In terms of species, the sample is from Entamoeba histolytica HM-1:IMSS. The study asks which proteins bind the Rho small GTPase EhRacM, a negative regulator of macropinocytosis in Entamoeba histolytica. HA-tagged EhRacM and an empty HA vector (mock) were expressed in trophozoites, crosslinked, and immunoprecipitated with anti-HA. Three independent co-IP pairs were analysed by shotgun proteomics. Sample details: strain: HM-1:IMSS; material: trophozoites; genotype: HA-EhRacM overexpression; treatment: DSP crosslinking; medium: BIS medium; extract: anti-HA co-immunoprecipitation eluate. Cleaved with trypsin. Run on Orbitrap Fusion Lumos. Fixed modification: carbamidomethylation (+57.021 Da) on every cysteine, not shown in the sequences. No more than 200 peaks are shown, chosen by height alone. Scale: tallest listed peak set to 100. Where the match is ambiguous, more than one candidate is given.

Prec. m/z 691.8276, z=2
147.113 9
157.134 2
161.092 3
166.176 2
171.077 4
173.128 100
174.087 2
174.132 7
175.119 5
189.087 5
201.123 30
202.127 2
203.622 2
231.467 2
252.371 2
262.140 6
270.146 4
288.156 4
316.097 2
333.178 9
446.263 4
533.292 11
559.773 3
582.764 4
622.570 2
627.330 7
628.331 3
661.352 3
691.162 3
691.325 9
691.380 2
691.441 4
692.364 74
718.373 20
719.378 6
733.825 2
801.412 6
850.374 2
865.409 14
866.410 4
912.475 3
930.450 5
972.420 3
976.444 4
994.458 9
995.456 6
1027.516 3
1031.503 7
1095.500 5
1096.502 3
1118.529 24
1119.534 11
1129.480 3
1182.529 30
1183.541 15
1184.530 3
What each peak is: 147.11 y1, 161.09 internal ST-CO, 171.08 internal ST-H2O, 173.13 a2, 174.13 a2 13C, 189.09 internal ST, 201.12 b2, 202.13 b2 13C, 262.14 y2, 270.15 b3-H2O, 288.16 b3, 333.18 y3, 446.26 y4, 533.29 y5, 582.76 y11-H2O++, 661.35 y6, 718.37 y7, 719.38 y7 13C, 801.41 y8-CH4SO, 865.41 y8, 866.41 y8 13C, 930.45 y9-CH4SO, 976.44 y9-H2O, 994.46 y9, 995.46 y9 13C, 1031.50 y10-CH4SO, 1095.50 y10, 1096.50 y10 13C, 1118.53 y11-CH4SO, 1119.53 y11-CH4SO 13C, 1182.53 y11, 1183.54 y11 13C
ID: TVSTEM[Oxidation]GQSLADK (prob. 0.99)
Mods: oxidation on M6
Calculated monoisotopic mass: 1381.6395 Da
Mass error: +0.8 ppm
Share of listed intensity explained: 72%
Bond coverage: 11 of 12
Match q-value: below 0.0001
From protein: Rab family GTPase (EHI_065790, A0A8U0WP79)
Protein positions: 135-147
Taxon: Entamoeba histolytica
Precursor neutral mass: 1381.641 Da